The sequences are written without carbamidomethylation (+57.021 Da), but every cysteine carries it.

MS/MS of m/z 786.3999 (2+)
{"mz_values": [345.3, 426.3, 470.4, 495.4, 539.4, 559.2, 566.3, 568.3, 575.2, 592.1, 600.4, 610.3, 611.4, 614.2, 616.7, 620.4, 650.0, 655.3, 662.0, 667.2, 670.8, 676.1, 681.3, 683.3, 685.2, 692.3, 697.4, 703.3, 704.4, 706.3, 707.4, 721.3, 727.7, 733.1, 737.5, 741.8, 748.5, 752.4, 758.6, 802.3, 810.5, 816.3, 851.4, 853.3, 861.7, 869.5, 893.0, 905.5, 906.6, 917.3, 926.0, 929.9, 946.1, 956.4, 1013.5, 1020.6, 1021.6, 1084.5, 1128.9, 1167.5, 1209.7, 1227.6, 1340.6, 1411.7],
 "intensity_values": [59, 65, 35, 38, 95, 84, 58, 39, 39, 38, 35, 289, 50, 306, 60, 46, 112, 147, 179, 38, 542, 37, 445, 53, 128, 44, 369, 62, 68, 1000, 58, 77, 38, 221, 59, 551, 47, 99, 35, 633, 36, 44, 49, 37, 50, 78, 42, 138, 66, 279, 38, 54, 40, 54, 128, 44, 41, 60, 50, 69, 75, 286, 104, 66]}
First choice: ITDSAAGSVDPNVLAAA [very strong]
Theoretical neutral mass: 1570.7839 Da
Mass error: +0.9 ppm
Intensity explained: 29%
Bonds covered: 9 of 16
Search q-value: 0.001
Protein match: Small ribosomal subunit protein uS2A (rps001, Q9Y7L8)
Residues whose order the peaks leave open: I1-A5, P11-V13
Assignments: b9 = 802.3 | b13 = 1227.6 | b10 = 917.3 | y7 = 655.3 | y11 = 1013.5 | b8-18 = 685.2 | b14 = 1340.6 | y8-18 = 752.4 | b6 = 559.2 | y9 = 869.5 | b15 = 1411.7 | y5-18 = 426.3 | b8 = 703.3 | y12 = 1084.5 | y4 = 345.3 | y10 = 956.4 | y9-18 = 851.4

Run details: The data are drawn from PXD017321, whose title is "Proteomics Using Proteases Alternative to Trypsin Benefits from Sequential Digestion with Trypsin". The origin of the sample is Schizosaccharomyces pombe OY26. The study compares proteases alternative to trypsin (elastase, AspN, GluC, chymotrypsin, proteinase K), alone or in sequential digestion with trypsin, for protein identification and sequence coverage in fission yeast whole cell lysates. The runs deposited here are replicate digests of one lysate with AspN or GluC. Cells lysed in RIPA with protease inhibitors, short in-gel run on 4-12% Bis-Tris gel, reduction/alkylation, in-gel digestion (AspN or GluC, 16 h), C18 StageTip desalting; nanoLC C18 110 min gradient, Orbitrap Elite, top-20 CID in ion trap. Sample conditions: strain: oy26; material: whole cell lysate; extract: in-gel digest with GluC. Protein cleavage by Glu-C. The mass spectrometer used was LTQ Orbitrap Elite, with CID as the fragmentation method. Fragment masses are of low resolution, good to about 0.5 m/z.